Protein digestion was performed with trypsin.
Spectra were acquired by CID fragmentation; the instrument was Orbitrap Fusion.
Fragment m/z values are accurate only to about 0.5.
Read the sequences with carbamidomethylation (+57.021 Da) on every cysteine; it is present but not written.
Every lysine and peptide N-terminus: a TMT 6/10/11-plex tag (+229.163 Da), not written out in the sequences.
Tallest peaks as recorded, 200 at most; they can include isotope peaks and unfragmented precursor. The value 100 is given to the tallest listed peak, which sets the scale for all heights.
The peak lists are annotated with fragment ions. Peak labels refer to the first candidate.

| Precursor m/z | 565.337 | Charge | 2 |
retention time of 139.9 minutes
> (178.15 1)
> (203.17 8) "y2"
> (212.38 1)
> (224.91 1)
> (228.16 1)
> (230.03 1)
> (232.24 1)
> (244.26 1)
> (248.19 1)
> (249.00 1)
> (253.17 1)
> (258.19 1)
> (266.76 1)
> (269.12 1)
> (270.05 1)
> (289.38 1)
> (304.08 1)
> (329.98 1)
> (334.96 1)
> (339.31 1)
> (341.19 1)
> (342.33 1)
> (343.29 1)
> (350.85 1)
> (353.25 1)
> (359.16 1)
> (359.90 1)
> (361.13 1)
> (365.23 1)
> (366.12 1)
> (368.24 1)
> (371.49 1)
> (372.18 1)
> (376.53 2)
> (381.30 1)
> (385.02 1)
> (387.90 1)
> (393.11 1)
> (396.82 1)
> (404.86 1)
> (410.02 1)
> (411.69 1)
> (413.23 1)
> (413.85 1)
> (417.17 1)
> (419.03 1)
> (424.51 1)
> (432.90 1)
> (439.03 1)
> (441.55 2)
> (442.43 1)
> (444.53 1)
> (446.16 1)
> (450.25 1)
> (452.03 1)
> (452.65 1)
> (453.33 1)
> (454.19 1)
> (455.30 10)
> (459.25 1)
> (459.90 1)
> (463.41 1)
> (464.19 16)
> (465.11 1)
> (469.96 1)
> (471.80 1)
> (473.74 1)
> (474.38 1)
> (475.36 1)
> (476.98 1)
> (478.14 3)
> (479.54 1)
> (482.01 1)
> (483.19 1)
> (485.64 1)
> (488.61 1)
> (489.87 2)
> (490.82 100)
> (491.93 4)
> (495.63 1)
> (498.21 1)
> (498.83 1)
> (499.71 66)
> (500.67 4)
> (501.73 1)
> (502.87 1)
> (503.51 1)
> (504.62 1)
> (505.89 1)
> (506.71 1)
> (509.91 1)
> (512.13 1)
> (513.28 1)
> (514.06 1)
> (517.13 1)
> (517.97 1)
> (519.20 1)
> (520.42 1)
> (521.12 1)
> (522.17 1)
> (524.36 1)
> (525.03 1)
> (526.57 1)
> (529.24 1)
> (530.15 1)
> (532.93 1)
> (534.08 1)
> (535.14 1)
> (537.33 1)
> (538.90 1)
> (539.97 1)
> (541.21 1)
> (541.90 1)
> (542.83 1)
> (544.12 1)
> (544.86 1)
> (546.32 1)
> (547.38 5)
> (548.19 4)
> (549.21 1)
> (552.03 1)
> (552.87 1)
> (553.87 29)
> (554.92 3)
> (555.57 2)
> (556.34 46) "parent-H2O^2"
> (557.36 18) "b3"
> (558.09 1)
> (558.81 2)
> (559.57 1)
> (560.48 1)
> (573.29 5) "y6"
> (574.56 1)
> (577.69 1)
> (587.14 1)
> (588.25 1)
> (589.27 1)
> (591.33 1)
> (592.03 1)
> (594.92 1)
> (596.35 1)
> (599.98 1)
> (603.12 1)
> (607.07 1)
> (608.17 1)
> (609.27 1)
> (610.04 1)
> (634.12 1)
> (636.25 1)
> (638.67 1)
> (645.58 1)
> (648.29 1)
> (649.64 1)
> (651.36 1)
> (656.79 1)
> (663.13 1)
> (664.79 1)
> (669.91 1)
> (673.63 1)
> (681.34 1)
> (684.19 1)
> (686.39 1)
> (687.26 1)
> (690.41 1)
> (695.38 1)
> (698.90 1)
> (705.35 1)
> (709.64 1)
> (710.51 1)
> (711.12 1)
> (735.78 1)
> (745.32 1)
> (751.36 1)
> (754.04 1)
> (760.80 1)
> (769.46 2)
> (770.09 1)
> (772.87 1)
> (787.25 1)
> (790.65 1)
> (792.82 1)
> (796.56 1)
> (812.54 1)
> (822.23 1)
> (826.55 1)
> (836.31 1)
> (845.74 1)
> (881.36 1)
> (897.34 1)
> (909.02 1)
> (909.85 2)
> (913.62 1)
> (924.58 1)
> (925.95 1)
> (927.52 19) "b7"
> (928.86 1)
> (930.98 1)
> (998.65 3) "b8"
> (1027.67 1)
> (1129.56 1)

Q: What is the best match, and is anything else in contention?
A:
  LTLPDGTAL, firm

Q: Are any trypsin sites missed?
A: It has none.

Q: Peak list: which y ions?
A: y2 and y6.

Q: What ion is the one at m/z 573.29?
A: The annotation at m/z 573.29 is y6, which stands for the last 6 residues (PDGTAL), charge 1+.